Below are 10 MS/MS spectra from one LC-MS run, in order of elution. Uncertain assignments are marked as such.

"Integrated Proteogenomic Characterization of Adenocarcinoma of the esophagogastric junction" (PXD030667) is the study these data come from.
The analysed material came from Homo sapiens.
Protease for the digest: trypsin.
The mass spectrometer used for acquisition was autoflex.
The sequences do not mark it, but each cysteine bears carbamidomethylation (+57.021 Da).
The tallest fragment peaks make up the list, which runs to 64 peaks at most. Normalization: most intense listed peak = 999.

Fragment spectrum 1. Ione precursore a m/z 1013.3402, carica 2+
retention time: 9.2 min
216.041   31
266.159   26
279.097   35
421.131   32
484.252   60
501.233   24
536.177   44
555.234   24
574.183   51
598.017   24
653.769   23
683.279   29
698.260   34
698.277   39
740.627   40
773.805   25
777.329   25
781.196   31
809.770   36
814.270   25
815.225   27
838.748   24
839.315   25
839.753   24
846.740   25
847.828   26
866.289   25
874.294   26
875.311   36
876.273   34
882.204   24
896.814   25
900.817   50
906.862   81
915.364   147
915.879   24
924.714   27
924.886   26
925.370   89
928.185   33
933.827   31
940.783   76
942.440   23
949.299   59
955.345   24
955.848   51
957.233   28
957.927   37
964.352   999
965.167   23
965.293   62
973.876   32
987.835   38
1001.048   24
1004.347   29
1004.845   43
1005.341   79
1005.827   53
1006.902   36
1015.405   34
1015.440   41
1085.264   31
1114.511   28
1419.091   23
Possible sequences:
1. YDEGS[+79.9663]GGS[+79.9663]GDEGRDEAHK | 0.90
PTMs: phosphorylation on S5 and phosphorylation on S8 | Chemical formula: C73H110N24O40P2 | Source protein: ATP-dependent DNA helicase Q5 (RECQL5, O94762) | Protein positions: 484-501 | Protein's organism: Homo sapiens | Precursor neutral mass: 2024.666 Da
Peak assignments:
964.352,parent-H3PO4(2+)
1005.341,parent-NH3(2+) 13C
484.252,y4
1004.845,parent-NH3(2+)
809.770,y15(2+)
279.097,b2
1085.264,b10
1004.347,parent-H2O(2+)
815.225,b8-H3PO4
266.159,y2-H2O
874.294,y16(2+)

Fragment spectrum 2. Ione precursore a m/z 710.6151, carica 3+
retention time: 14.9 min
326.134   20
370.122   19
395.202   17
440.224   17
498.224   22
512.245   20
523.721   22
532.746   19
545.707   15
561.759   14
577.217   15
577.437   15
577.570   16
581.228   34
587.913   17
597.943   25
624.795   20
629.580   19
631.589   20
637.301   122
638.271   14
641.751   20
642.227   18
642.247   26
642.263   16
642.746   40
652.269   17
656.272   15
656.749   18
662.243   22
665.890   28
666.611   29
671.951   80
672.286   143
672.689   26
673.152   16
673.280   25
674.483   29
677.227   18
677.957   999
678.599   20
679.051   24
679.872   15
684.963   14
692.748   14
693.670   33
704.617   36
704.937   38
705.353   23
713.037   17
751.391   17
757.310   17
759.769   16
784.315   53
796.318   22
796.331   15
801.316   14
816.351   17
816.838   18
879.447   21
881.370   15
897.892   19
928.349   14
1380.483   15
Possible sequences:
1. [-17.0265]-QEEEREQGS[+79.9663]DEISHHEK | 0.90
PTMs: cyclisation to pyroglutamate on the N-terminus and phosphorylation on S9 | Chemical formula: C82H125N26O39P | Source protein: Caldesmon (CALD1, Q05682) | Protein positions: 240-256 | Protein's organism: Homo sapiens | Precursor neutral mass: 2128.823 Da
Peak assignments:
677.957,parent-H3PO4(3+)
637.301,y5
784.315,b6
642.746,b11-H3PO4(2+) 13C2
704.937,parent-NH3(3+)
704.617,parent-H2O(3+)
581.228,y9(2+)
642.247,b11-H3PO4(2+) 13C
879.447,y7
624.795,y11-H3PO4(2+)
641.751,b11-H3PO4(2+)
370.122,b3
816.351,y13(2+)
395.202,y3-H2O
440.224,y7(2+)
1380.483,b11
577.217,b10-H3PO4(2+)

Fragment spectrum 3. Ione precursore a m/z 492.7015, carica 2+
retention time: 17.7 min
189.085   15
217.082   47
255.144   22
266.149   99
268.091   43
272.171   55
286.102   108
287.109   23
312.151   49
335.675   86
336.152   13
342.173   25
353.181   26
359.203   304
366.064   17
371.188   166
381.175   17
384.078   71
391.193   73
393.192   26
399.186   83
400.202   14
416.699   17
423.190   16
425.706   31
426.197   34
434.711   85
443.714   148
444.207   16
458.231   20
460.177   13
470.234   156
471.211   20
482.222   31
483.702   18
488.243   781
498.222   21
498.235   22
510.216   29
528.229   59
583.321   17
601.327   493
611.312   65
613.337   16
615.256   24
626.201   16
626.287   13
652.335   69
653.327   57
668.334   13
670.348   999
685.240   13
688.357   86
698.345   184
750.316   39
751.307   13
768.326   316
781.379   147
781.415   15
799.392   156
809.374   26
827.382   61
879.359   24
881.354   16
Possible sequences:
1. SES[+79.9663]LESPR | 0.99
PTMs: phosphorylation on S3 | Chemical formula: C36H62N11O19P | Source protein: Rho guanine nucleotide exchange factor 2 (ARHGEF2, Q92974) | Protein positions: 643-650 | Protein's organism: Homo sapiens | Precursor neutral mass: 983.388 Da
Peak assignments:
670.348,y6-H3PO4
488.243,y4
601.327,y5
768.326,y6
359.203,y3
470.234,y4-H2O
799.392,y7-H3PO4
443.714,parent-H3PO4(2+)
286.102,b3-H3PO4
335.675,y6-H3PO4(2+)
399.186,b4-H3PO4
384.078,b3
528.229,b5-H3PO4
272.171,y2
217.082,b2
750.316,y6-H2O
342.173,y3-NH3
615.256,b6-H3PO4
879.359,y7-H2O
255.144,y2-NH3
471.211,y4-NH3
483.702,parent-H2O(2+)
366.064,b3-H2O
583.321,y5-H2O
626.201,b5
189.085,a2
400.202,y7-H3PO4(2+)
751.307,y6-NH3

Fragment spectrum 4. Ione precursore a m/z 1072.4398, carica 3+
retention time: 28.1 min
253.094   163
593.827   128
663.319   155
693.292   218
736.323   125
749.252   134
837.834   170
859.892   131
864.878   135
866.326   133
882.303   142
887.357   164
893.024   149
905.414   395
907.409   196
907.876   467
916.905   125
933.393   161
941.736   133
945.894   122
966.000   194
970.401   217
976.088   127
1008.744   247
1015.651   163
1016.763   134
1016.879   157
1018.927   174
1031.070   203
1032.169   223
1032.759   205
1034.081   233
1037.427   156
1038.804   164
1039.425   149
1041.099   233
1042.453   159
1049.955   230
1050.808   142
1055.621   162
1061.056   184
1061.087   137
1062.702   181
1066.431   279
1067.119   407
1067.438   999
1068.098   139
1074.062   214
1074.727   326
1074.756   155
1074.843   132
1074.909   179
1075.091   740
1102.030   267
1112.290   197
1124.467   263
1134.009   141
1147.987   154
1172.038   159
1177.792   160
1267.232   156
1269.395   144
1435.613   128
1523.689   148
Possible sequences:
1. S[+79.9663]KSDNSSHPQKDEGDNPETIMSSGNVNSSS | 0.45
2. something unlisted | 0.55
Precursor neutral mass: 3214.298 Da
Peak assignments:
1067.438,b19(2+)
1066.431,parent-H2O(3+)
837.834,b15-H2O(2+)
1016.879,b18(2+)
1523.689,y15

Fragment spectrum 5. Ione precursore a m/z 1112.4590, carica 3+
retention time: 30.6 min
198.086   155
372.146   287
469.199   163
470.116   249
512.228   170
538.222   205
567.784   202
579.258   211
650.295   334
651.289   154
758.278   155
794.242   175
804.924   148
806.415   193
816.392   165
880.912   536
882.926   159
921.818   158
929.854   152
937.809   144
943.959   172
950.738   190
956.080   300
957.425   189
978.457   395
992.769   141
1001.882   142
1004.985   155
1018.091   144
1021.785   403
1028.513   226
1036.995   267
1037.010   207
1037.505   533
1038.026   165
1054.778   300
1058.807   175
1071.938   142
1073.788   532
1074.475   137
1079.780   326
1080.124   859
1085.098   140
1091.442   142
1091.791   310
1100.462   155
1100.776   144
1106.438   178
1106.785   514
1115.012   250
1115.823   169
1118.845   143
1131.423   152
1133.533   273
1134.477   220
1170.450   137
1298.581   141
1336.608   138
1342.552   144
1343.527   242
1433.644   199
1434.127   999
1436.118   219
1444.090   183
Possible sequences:
1. S[+79.9663]SSQPSSCCSDPSKPGGNVEGATQSLAEQM[+15.9949]R | 0.55
2. SSS[+79.9663]QPSSCCSDPSKPGGNVEGATQSLAEQM[+15.9949]R | 0.10
3. SS[+79.9663]SQPSSCCSDPSKPGGNVEGATQSLAEQM[+15.9949]R | 0.10
4. something unlisted | 0.25
Precursor neutral mass: 3334.355 Da
Peak assignments for the leading candidate:
880.912,y17(2+)
1106.785,parent-NH3(3+)
978.457,y8
650.295,y5
1079.780,parent-H3PO4(3+)
372.146,b4-H3PO4
1133.533,y10-NH3
1343.527,b26(2+)
579.258,y4
1037.010,y20(2+)
1433.644,y27(2+)
1106.438,parent-H2O(3+)
469.199,b5-H3PO4
1336.608,y12
1170.450,b23-H2O(2+)

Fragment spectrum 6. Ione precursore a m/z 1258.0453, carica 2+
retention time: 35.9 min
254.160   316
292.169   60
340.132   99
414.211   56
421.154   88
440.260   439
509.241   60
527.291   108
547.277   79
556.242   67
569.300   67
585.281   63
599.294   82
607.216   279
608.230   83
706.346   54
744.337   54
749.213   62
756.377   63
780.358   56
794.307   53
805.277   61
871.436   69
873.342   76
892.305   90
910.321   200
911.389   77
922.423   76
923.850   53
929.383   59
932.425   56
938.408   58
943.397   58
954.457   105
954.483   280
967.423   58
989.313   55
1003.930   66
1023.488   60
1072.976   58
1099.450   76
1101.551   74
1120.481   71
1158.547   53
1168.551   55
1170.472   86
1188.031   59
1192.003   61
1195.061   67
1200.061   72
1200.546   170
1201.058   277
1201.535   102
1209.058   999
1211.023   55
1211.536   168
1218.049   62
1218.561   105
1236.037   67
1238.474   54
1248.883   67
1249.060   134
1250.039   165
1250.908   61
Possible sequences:
1. RPS[+79.9663]ADSESPGTPSPDGAAWEPPAR | 0.90
PTMs: phosphorylation on S3 | Chemical formula: C103H156N31O41P | Source protein: Rho guanine nucleotide exchange factor 17 (ARHGEF17, Q96PE2) | Protein positions: 140-163 | Protein's organism: Homo sapiens | Precursor neutral mass: 2514.076 Da
Peak assignments:
1209.058,parent-H3PO4(2+)
440.260,y4
254.160,b2
954.483,y9
607.216,b5
910.321,b8
1249.060,parent-H2O(2+)
892.305,b8-H2O
421.154,b3
569.300,y5
1003.930,y20-NH3(2+)
805.277,b7-H2O
509.241,b5-H3PO4

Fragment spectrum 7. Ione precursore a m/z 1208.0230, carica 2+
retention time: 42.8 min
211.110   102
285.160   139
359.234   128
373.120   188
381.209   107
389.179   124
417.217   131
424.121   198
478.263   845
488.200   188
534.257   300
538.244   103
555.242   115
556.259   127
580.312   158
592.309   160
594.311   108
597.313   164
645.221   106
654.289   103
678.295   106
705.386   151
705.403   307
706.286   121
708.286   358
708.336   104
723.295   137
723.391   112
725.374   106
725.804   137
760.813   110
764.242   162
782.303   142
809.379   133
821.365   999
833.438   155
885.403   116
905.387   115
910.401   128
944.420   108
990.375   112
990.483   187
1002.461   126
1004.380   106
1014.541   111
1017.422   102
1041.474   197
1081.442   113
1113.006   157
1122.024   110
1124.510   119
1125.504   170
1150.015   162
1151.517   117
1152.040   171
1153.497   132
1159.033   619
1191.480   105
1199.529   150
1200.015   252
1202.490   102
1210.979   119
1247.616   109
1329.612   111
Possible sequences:
1. RQS[+79.9663]QQLPEEDCMQLNPSFK | 0.90
PTMs: phosphorylation on S3 | Chemical formula: C97H156N29O37PS2 | Source protein: Inactive phospholipid phosphatase 7 (PLPP7, Q8NBV4) | Protein positions: 60-78 | Protein's organism: Homo sapiens | Precursor neutral mass: 2414.031 Da
Peak assignments:
821.365,b6
478.263,y4
1159.033,parent-H3PO4(2+)
708.286,b5
424.121,internal QS[+79.9663]Q
592.309,y5
833.438,y7
705.386,y6
1199.529,parent-NH3(2+)
285.160,b2
1124.510,y9
723.391,b6-H3PO4
381.209,y3

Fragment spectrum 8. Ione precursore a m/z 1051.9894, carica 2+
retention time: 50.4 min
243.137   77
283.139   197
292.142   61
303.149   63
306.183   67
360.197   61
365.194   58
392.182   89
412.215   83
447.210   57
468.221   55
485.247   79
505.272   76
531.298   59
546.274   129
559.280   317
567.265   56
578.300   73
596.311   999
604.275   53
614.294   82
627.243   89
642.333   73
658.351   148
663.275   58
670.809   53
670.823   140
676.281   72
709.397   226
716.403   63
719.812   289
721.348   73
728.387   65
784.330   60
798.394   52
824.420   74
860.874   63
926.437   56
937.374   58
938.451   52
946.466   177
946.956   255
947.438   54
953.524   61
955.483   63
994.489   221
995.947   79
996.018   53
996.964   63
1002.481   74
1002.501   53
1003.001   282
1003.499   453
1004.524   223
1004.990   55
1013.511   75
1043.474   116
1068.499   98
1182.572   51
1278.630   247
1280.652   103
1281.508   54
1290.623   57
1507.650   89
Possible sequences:
1. IPSNFVS[+79.9663]PEDLDIPGHASK | 0.99
PTMs: phosphorylation on S7 | Chemical formula: C90H140N23O33P | Source protein: Tyrosine-protein phosphatase non-receptor type 7 (PTPN7, P35236) | Protein positions: 104-122 | Protein's organism: Homo sapiens | Precursor neutral mass: 2101.964 Da
Peak assignments:
596.311,y6
1003.499,parent-H3PO4(2+) 13C
559.280,b5
1003.001,parent-H3PO4(2+)
1278.630,y12
709.397,y7
946.466,y18-H3PO4(2+)
658.351,b6
1043.474,parent-NH3(2+)
1068.499,b10-H3PO4
1507.650,b13
412.215,b4
824.420,y8
578.300,y6-H2O

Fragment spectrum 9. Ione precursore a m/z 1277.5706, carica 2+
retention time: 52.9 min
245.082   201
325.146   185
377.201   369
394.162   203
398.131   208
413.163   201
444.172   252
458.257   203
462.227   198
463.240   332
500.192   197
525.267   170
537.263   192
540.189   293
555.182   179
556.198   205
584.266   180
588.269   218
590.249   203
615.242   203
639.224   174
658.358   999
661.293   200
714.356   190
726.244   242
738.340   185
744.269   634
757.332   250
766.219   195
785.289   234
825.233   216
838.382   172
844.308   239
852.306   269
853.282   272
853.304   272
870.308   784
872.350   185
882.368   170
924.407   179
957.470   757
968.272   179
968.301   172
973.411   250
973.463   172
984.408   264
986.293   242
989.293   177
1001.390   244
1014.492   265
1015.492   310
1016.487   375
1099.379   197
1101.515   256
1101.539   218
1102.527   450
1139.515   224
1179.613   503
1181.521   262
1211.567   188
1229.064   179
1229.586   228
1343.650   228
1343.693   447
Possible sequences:
1. DEVS[+79.9663]DTDSGIILQSGPDSPVSPMK | 0.55
2. DEVSDT[+79.9663]DSGIILQSGPDSPVSPMK | 0.20
3. DEVSDTDS[+79.9663]GIILQSGPDSPVSPMK | 0.15
Source protein: Innate immunity activator protein (INAVA, Q3KP66) | Protein positions: 90-113 | Protein's organism: Homo sapiens | Precursor neutral mass: 2553.127 Da
Peak assignments for the leading candidate:
658.358,y6
957.470,y9
744.269,b7-H3PO4
1016.487,y10 13C2
1015.492,y10 13C
1014.492,y10
1101.515,y11
986.293,b9
1229.586,y12
413.163,b4-H3PO4
1099.379,b10
1211.567,y12-H2O

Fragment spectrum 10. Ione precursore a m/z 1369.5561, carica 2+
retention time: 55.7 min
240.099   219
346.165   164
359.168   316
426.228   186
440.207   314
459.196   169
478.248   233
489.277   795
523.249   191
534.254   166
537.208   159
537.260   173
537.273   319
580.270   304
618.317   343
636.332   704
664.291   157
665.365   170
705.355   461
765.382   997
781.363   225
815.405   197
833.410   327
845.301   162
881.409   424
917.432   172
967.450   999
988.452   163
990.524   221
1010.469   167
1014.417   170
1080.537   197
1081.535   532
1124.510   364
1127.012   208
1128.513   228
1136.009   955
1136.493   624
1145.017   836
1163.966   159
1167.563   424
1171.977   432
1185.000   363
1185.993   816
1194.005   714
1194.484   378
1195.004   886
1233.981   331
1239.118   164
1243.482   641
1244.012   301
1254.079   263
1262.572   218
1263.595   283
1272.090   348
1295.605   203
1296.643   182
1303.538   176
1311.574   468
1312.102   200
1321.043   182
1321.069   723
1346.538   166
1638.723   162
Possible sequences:
1. GPVPGDLS[+79.9663]QTS[+79.9663]EDQSLSDFEISNR | 0.60
2. GPVPGDLS[+79.9663]QT[+79.9663]SEDQSLSDFEISNR | 0.20
3. GPVPGDLSQT[+79.9663]S[+79.9663]EDQSLSDFEISNR | 0.15
Source protein: Sorting nexin-29 (SNX29, Q8TEQ0) | Protein positions: 632-655 | Protein's organism: Homo sapiens | Precursor neutral mass: 2737.098 Da
Peak assignments for the leading candidate:
967.450,y8
765.382,y6
489.277,y4
1194.005,y21-H3PO4(2+)
636.332,b7
705.355,b8-H3PO4
1167.563,y10
1194.484,y20(2+)
618.317,y5
1233.981,y21-H2O(2+)
833.410,b9-H3PO4
359.168,y3-NH3
1295.605,y11
1080.537,y9
523.249,b6
1014.417,b10-H2O